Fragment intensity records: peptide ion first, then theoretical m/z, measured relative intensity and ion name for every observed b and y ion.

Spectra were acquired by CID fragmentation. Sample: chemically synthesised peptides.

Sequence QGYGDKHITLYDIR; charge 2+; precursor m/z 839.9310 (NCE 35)
{288.203, 1000} y2
{349.151, 17} b3
{403.230, 91} y3
{406.172, 9} b4
{447.258, 30} y7^2
{450.222, 6} b8^2
{515.788, 91} y8^2
{521.199, 77} b5
{557.288, 36} b10^2
{566.293, 139} y4
{579.835, 292} y9^2
{637.349, 40} y10^2
{649.294, 71} b6
{665.859, 44} y11^2
{679.377, 214} y5
{696.333, 12} b12^2
{747.391, 176} y12^2
{780.425, 364} y6
{786.353, 85} b7
{893.509, 291} y7
{899.437, 38} b8
{1000.485, 45} b9
{1030.568, 555} y8
{1113.569, 32} b10
{1158.663, 297} y9
{1273.690, 25} y10
{1276.632, 58} b11
{1330.711, 17} y11
{1391.659, 337} b12
{1504.743, 34} b13
{1550.796, 34} y13

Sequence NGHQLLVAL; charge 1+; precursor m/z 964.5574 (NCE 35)
{309.131, 6} b3
{415.292, 1} y4
{437.189, 45} b4
{528.376, 1} y5
{550.273, 87} b5
{656.434, 16} y6
{663.357, 310} b6
{762.426, 1000} b7
{793.493, 119} y7
{833.463, 673} b8
{850.515, 12} y8

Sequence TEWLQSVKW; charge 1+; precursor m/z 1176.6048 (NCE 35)
{333.192, 16} y2
{417.177, 551} b3
{432.261, 47} y3
{519.293, 305} y4
{530.261, 423} b4
{647.351, 221} y5
{658.320, 219} b5
{745.352, 367} b6
{760.435, 247} y6
{844.420, 480} b7
{946.515, 810} y7
{972.515, 1000} b8
{1075.557, 32} y8

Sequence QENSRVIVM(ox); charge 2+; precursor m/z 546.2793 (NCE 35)
{166.053, 505} y1
{258.108, 45} b2
{265.122, 1000} y2
{308.146, 15} b5^2
{317.191, 7} y5^2
{372.151, 68} b3
{378.206, 99} y3
{414.222, 83} b7^2
{417.729, 33} y7^2
{459.183, 28} b4
{463.756, 237} b8^2
{477.274, 55} y4
{482.250, 302} y8^2
{615.284, 49} b5
{633.375, 54} y5
{714.353, 137} b6
{720.407, 41} y6
{827.437, 731} b7
{834.450, 134} y7
{926.505, 659} b8
{963.493, 16} y8

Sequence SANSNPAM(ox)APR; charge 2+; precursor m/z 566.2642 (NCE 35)
{159.076, 1} b2
{175.119, 9} y1
{272.172, 91} y2
{273.119, 34} b3
{281.144, 3} y5^2
{329.671, 17} y6^2
{343.209, 153} y3
{360.151, 48} b4
{386.692, 16} y7^2
{430.208, 12} y8^2
{474.194, 199} b5
{487.230, 242} y9^2
{490.244, 48} y4
{522.748, 11} y10^2
{561.281, 4} y5
{571.247, 1} b6
{642.284, 12} b7
{658.334, 1000} y6
{772.377, 222} y7
{789.320, 67} b8
{859.409, 103} y8
{860.357, 86} b9
{957.409, 6} b10
{973.452, 17} y9

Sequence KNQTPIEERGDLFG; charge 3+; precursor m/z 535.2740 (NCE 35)
{186.106, 1} b3^2
{223.108, 47} y2
{243.145, 1} b2
{285.156, 5} b5^2
{336.192, 9} y3
{341.698, 7} b6^2
{371.204, 2} b3
{397.196, 4} y7^2
{406.219, 4} b7^2
{451.219, 3} y4
{461.717, 34} y8^2
{470.740, 6} b8^2
{472.251, 8} b4
{508.240, 14} y5
{518.259, 7} y9^2
{548.791, 23} b9^2
{566.785, 5} y10^2
{569.304, 3} b5
{577.302, 7} b10^2
{617.309, 5} y11^2
{634.815, 39} b11^2
{664.341, 2} y6
{681.338, 2} y12^2
{682.388, 16} b6
{691.357, 1000} b12^2
{738.360, 3} y13^2
{764.891, 174} b13^2
{793.384, 6} y7
{811.431, 1} b7
{922.427, 9} y8
{940.473, 1} b8
{1096.575, 1} b9

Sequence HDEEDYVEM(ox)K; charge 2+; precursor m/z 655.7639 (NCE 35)
{253.093, 419} b2
{294.148, 341} y2
{313.606, 23} b5^2
{343.165, 23} y5^2
{382.136, 132} b3
{395.138, 26} b6^2
{400.678, 10} y6^2
{423.191, 101} y3
{444.672, 53} b7^2
{465.200, 15} y7^2
{509.193, 109} b8^2
{511.178, 207} b4
{522.259, 185} y4
{529.721, 30} y8^2
{582.711, 39} b9^2
{587.234, 22} y9^2
{626.205, 1000} b5
{685.323, 708} y5
{789.269, 305} b6
{800.349, 233} y6
{888.337, 598} b7
{929.392, 265} y7
{1017.380, 945} b8
{1058.435, 738} y8
{1164.415, 173} b9
{1173.462, 560} y9

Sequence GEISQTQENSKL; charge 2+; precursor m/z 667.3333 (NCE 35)
{187.071, 5} b2
{260.197, 177} y2
{300.155, 291} b3
{347.229, 230} y3
{387.187, 185} b4
{410.214, 2} y7^2
{461.272, 422} y4
{474.243, 18} y8^2
{515.246, 327} b5
{517.759, 177} y9^2
{574.301, 1000} y10^2
{590.314, 499} y5
{601.786, 523} b11^2
{616.294, 271} b6
{638.823, 61} y11^2
{718.373, 376} y6
{744.352, 274} b7
{819.421, 771} y7
{873.395, 270} b8
{947.479, 277} y8
{987.438, 234} b9
{1034.511, 987} y9
{1074.470, 273} b10
{1147.595, 92} y10
{1202.565, 35} b11

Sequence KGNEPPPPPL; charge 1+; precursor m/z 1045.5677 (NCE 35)
{300.167, 1} b3
{326.207, 186} y3
{423.260, 602} y4
{429.209, 10} b4
{520.313, 359} y5
{526.262, 47} b5
{617.366, 1000} y6
{623.315, 119} b6
{720.367, 110} b7
{746.408, 14} y7
{817.420, 48} b8
{860.451, 3} y8
{914.473, 37} b9
{917.473, 18} y9

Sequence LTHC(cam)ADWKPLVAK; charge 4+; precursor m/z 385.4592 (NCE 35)
{147.113, 8} y1
{159.113, 8} y3^2
{176.603, 4} b3^2
{215.139, 7} b2
{218.150, 11} y2
{219.155, 2} y6^3
{256.618, 8} b4^2
{264.181, 80} y5^2
{281.181, 2} y7^3
{292.136, 6} b5^2
{317.218, 26} y3
{319.524, 5} y8^3
{328.229, 3} y6^2
{338.160, 37} b8^3
{343.203, 1} y9^3
{349.650, 204} b6^2
{352.198, 12} b3
{370.511, 10} b9^3
{408.206, 8} b10^3
{421.268, 313} y7^2
{430.302, 19} y4
{441.229, 12} b11^3
{442.233, 126} y11^3
{442.690, 126} b7^2
{464.908, 58} b12^3
{475.915, 1000} y12^3
{506.737, 11} b8^2
{512.229, 3} b4
{514.300, 26} y9^2
{527.355, 114} y5
{555.263, 2} b9^2
{583.266, 6} b5
{594.316, 59} y10^2
{611.805, 28} b10^2
{655.450, 5} y6
{661.340, 29} b11^2
{696.858, 1} b12^2
{698.293, 11} b6
{713.369, 1} y12^2
{841.529, 1} y7
{884.372, 10} b7
{1012.467, 1} b8

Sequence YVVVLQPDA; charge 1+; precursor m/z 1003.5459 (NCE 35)
{302.135, 30} y3
{362.207, 95} b3
{430.193, 76} y4
{461.276, 135} b4
{543.277, 35} y5
{574.360, 285} b5
{642.346, 28} y6
{702.419, 1000} b6
{741.414, 21} y7
{799.471, 19} b7
{914.498, 33} b8

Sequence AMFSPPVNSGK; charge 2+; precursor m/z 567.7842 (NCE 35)
{203.085, 153} b2
{204.134, 21} y2
{291.166, 18} y3
{301.169, 2} y6^2
{349.695, 476} y7^2
{350.153, 476} b3
{393.211, 23} y8^2
{405.209, 36} y4
{437.185, 420} b4
{466.745, 732} y9^2
{504.278, 10} y5
{532.266, 39} y10^2
{534.238, 34} b5
{601.330, 56} y6
{631.291, 6} b6
{698.383, 1000} y7
{730.359, 31} b7
{785.415, 510} y8
{844.402, 21} b8
{931.434, 17} b9
{932.484, 504} y9
{988.456, 16} b10